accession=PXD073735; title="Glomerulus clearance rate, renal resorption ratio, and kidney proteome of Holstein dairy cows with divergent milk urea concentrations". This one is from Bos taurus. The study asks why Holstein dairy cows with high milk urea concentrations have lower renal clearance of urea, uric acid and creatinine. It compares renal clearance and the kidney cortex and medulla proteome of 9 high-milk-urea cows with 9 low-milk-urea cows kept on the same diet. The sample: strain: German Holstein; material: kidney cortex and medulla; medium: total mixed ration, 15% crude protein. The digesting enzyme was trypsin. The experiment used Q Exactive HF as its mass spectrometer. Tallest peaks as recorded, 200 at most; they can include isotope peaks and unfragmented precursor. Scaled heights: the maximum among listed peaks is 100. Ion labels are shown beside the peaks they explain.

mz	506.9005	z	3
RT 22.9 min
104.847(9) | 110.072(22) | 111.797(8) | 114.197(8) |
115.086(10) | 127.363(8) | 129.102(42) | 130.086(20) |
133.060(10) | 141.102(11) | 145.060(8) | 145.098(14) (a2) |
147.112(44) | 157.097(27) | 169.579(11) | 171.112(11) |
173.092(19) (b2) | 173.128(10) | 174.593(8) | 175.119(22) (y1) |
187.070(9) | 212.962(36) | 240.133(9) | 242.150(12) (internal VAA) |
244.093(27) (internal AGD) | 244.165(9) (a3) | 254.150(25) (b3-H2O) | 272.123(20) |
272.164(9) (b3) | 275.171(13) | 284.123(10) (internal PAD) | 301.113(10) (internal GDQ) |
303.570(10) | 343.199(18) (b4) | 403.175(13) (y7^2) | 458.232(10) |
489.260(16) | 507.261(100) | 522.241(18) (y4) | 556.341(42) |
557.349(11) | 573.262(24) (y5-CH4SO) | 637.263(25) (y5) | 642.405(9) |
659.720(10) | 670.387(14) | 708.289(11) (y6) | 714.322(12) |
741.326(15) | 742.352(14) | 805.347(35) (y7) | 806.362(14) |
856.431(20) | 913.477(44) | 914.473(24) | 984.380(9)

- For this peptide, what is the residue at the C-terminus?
  Arginine, symbol R.

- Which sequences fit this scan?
  ATVAAGDQPADAEM[+15.9949]R 99%

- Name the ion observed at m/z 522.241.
  It is y4 at m/z 522.241: the last 4 residues (AEMR), charge 1+.

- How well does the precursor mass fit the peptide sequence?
  That is an error of +1.1 ppm, since the calculated m/z is 506.9000.

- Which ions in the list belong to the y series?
  y1, y4, y5, y6 and y7.

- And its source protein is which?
  Peptidyl-prolyl cis-trans isomerase FKBP4 (FKBP4, Q9TRY0), residues 427 to 441.